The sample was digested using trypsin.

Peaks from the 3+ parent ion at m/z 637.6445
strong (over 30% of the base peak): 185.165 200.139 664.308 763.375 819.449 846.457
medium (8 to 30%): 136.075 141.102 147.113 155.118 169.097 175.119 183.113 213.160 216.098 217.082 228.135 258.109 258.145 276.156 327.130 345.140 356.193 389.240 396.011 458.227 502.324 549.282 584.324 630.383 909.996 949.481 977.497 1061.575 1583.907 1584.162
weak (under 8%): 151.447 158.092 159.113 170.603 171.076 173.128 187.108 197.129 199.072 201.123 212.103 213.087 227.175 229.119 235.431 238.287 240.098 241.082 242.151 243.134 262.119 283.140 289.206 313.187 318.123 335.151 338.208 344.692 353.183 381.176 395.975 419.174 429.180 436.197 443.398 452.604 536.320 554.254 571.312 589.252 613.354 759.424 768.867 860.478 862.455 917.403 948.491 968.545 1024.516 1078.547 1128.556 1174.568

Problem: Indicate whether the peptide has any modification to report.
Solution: None to report.

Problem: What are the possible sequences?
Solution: NIQESFNTMSEQLLEK, 0.99

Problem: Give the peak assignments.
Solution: 147.113 y1, 200.139 a2, 228.135 b2, 258.145 y2-H2O, 276.156 y2, 327.130 internal QES-H2O, 345.140 internal QES, 356.193 b3, 389.240 y3, 458.227 internal IQES, 502.324 y4, 554.254 b5-H2O, 613.354 y5-NH3, 630.383 y5, 759.424 y6, 846.457 y7, 917.403 b8-NH3, 977.497 y8, 1078.547 y9, 1174.568 y10-H2O

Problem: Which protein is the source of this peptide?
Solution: HAMP domain-containing protein (A0A5K4F9F2), residues 32 to 47.

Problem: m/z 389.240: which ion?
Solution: mz=389.240; ion=y3; description=the last 3 residues (LEK), charge 1+

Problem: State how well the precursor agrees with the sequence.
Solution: With a calculated m/z of 637.6437, the error comes to +1.3 ppm.